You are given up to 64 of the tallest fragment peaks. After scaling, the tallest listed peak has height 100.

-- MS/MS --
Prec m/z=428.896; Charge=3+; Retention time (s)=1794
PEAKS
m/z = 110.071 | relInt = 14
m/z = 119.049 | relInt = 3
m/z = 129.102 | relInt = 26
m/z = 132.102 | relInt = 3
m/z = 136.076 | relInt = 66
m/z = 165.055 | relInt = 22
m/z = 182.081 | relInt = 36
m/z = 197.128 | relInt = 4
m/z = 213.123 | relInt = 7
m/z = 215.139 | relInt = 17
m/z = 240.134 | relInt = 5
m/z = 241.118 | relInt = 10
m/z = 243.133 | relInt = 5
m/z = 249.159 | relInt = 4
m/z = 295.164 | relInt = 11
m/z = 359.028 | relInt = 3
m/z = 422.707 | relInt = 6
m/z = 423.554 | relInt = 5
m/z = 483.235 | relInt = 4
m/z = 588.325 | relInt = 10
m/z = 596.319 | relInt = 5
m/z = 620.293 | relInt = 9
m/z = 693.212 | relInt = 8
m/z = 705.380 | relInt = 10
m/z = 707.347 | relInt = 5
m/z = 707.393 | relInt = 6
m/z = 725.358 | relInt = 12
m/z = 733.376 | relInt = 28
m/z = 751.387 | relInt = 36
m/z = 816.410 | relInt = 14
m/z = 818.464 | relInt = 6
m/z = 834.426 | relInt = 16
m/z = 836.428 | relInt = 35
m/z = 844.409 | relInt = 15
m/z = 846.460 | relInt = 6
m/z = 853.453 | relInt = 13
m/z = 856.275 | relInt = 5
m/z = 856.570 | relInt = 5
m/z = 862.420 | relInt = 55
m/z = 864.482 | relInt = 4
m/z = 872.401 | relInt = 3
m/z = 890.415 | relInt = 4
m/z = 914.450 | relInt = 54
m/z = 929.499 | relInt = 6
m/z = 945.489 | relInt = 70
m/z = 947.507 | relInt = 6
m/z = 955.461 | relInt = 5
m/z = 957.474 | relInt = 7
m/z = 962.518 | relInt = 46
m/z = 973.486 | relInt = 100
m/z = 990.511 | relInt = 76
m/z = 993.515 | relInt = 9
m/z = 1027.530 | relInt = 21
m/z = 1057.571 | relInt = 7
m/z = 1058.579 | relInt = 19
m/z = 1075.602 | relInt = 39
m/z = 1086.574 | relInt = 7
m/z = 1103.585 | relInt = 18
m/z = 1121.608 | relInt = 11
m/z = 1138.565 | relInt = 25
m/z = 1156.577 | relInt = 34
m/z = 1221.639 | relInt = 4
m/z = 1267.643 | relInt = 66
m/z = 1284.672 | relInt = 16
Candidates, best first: {"KELYYRHIY": 0.99}
Chemical formula: C62H89N15O15 | Calculated monoisotopic mass: 1283.6663 Da | Stretches of unproven order: none
Peak annotations: immonium H = 110.071; immonium Y = 136.076; y1 = 182.081; internal EL-CO = 215.139; b2-H2O = 240.134; b2-NH3 = 241.118; internal EL = 243.133; y2 = 295.164; internal YYR = 483.235; y4 = 588.325; internal LYYR = 596.319; internal YYRH = 620.293; y5 = 751.387; b6-NH3 = 836.428; b6 = 853.453; y6 = 914.450; a7 = 962.518; b7-NH3 = 973.486; b7 = 990.511; y7 = 1027.530; b8-NH3 = 1086.574; y8-H2O = 1138.565; y8 = 1156.577; precursor = 1284.672

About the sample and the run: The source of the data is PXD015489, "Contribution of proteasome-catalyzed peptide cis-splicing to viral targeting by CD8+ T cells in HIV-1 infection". The origin of the sample is Homo sapiens. Experimental condition: strain: C8166; material: T cell line cells; treatment: uninfected; extract: HLA class I-bound peptides (W6/32 immunoprecipitation). The peptides were not produced by a protease digestion step. Instrument: Orbitrap Fusion Lumos.